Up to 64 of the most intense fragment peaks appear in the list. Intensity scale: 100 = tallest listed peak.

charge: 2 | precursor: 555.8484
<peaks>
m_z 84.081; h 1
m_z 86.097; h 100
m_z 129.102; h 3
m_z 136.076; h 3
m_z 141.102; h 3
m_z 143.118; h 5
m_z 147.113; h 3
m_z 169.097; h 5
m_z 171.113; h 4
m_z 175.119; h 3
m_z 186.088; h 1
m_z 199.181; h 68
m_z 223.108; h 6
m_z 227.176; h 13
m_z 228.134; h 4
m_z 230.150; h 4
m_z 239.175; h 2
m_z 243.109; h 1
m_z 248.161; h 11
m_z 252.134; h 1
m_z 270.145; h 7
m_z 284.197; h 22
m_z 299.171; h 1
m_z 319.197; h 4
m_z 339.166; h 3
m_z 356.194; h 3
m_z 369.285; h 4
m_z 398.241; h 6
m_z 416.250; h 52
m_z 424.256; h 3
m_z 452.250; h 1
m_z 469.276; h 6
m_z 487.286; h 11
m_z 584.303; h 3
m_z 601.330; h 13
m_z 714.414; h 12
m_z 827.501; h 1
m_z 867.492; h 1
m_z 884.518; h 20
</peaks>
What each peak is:
y1: 147.11
y2: 248.16
y3: 319.20
y4: 416.25
y5: 487.29
y6: 601.33
y7: 714.41
y8: 827.50
y9: 884.52
b2: 227.18
b3: 284.20
y1-H2O: 129.10
y2-H2O: 230.15
y4-H2O: 398.24
y5-H2O: 469.28
y6-NH3: 584.30
y9-NH3: 867.49
a2: 199.18
int AP-CO: 141.10
int IG-CO: 143.12
int AP: 169.10
int IG: 171.11
int NA: 186.09
int LN: 228.13
int PAT-H2O: 252.13
int PAT: 270.15
int LNA: 299.17
K-NH3 immonium: 84.08
L/I immonium: 86.10
Peptide candidates:
- IIGLLNAPATK [possible]
- LIGLLNAPATK [possible]

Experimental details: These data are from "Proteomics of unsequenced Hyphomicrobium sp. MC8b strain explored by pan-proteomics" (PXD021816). The sample was obtained from Hyphomicrobium sp. MC8b. Experimental condition: strain: MC8b; material: cells; medium: mineral minimal medium; time: exponential phase; genome: PRJEB40967. For digestion, trypsin was used. Spectra were acquired on Q Exactive HF.